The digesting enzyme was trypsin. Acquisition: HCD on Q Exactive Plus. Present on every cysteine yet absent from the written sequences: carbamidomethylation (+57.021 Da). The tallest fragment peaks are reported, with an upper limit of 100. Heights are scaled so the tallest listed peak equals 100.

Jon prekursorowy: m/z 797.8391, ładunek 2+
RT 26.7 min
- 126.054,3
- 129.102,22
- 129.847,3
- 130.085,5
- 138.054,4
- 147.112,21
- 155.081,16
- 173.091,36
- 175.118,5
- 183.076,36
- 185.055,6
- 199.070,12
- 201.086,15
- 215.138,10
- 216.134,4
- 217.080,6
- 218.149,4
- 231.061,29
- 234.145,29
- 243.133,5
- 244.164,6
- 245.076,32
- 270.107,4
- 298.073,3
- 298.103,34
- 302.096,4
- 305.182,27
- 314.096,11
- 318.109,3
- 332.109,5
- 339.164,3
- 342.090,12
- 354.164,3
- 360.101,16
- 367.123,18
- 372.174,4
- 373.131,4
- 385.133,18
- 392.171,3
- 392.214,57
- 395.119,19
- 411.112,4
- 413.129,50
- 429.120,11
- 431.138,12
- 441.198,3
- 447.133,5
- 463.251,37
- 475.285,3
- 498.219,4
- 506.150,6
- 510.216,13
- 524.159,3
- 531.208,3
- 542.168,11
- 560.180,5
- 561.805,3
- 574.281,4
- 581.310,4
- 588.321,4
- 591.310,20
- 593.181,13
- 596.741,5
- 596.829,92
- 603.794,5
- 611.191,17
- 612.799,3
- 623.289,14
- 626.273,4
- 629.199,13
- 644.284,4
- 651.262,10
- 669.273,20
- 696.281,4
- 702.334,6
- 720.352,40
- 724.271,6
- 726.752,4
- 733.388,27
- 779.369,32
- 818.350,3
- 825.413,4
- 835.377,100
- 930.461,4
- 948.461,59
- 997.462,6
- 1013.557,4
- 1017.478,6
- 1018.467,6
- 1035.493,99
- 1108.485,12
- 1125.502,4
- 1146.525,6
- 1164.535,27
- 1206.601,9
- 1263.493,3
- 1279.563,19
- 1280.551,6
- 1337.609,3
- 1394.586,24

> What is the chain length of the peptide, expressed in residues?
15 residues.

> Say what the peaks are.
835.377: y8
1035.493: y10
948.461: y9
392.214: y4
413.129: b4-H2O
720.352: y7
463.251: y5
183.076: b2-H2O
173.091: a2
298.103: b3-H2O
245.076: internal DE
234.145: y2
231.061: internal DD
1164.535: y11
305.182: y3
1394.586: y13
129.102: y1-H2O
147.112: y1
591.310: y6
1279.563: y12
360.101: internal DDE
201.086: b2
629.199: b6-H2O
431.138: b4
199.070: internal ES-H2O
342.090: internal DDE-H2O
542.168: b5-H2O
314.096: internal DES-H2O
1018.467: y10-NH3
702.334: y7-H2O
1146.525: y11-H2O
217.080: internal ES
1017.478: y10-H2O
332.109: internal DES
130.085: y1-NH3
447.133: internal DDES
560.180: b5
574.281: y6-NH3
302.096: internal ADD
373.131: internal DEQ
216.134: y2-H2O
818.350: y8-NH3

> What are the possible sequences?
EADDESLDEQASASK
Confidence: 99%
Other possibilities: n/a

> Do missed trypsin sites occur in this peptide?
There are none.